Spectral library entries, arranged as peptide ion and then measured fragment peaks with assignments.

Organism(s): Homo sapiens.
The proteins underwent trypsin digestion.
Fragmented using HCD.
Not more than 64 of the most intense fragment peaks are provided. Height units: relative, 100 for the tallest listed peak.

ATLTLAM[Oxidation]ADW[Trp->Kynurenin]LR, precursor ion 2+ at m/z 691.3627
101.072 10
102.056 12
110.072 34
120.081 39
129.103 32
130.087 20
136.076 34
143.118 12
145.097 11 a2
147.113 35
155.082 11 b2-H2O
157.133 8 internal LA-CO
159.092 12 immonium W
169.134 11
173.092 22 b2
173.129 14
175.120 41 y1
183.149 14
185.129 10 internal LA
187.144 32 internal TL-CO
197.129 22 internal TL-H2O
199.181 10
201.124 21
209.140 8
211.144 9
215.140 38 internal TL
233.164 8
237.136 11
242.150 8
268.165 40 b3-H2O
286.176 13 b3
288.203 13 y2
298.177 10
301.188 9
302.023 13
351.203 8
369.214 34 b4-H2O
387.224 25 b4
464.289 10
478.279 24 y3
482.301 9 b5-H2O
487.290 13
541.305 28
593.307 15 y4
641.356 14
664.341 31 y5
673.348 9
674.330 10
682.363 12 parent-H2O++
747.380 20 y6-CH4SO
811.377 42 y6
818.419 72 y7-CH4SO
873.505 8
882.415 100 y7
931.502 27 y8-CH4SO
944.536 13
995.499 49 y8
996.490 12
1020.505 13
1032.548 31 y9-CH4SO
1039.559 8
1096.548 46 y9
1145.609 20
1146.590 8
Estimated confidence: 0.90

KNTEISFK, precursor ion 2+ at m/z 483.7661
101.108 5 a1
110.072 12
120.081 21 immonium F
129.103 100 y1-H2O
130.087 46 y1-NH3
136.076 10
147.113 73 y1
163.087 15
174.055 31
175.119 8
183.113 7
184.097 4
190.054 8
201.124 47
204.381 4
207.113 4
216.098 6
226.119 6 b2-NH3
228.135 5
229.118 4
260.197 5
275.118 6
276.170 4 y2-H2O
292.144 7
293.128 5
294.181 31 y2
310.155 7
332.161 7
338.150 8
345.138 5 internal NTE
360.671 8
361.168 6
369.183 9
374.238 6
381.213 14 y3
419.230 23
425.726 16
430.717 5
431.214 5 internal TEIS
439.724 7
449.219 21
466.238 6
467.230 62
474.729 15
475.253 18 parent-NH3++
478.170 6
494.301 8 y4
564.246 4
591.254 7
592.243 11
623.337 7 y5
640.339 5
689.256 6
706.280 22
720.334 7
724.395 15 y6
725.388 4
737.358 15
791.364 4
802.360 4
819.364 9
820.390 8
821.413 6 y7-NH3
838.432 31 y7
Estimated confidence: 0.99

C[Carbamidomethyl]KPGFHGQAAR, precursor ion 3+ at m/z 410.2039
100.077 5
110.072 100 immonium H
120.081 9 immonium F
129.103 51
130.087 24
133.044 6 a1
136.076 16
139.051 7
143.118 6
147.113 29
155.082 8
157.097 8
158.091 7 y1-NH3
173.129 6
175.107 12
175.122 32 y1
176.123 10
185.093 7
187.145 5
195.088 6
200.103 8
203.103 15
236.111 5
251.066 23
271.121 6 b2-H2O
272.106 7 b2-NH3
297.190 6
319.654 14
320.170 13 y6++
333.158 7
337.198 7
351.654 5
359.211 11
365.193 13
372.202 12
375.184 8
378.718 19
382.252 5
389.188 33
392.214 10
393.198 13
397.683 5
400.730 5
422.214 7 y8++
470.742 42 y9++
472.280 6
483.228 5 b9-H2O++
489.305 13
500.263 8
501.242 25
502.275 26 y5
514.751 11
516.297 11
517.301 14
521.269 7
528.257 23
565.241 7
614.362 8
615.366 21
616.368 43
620.340 11
638.303 10
639.329 8 y6
717.419 10
Estimated confidence: 0.98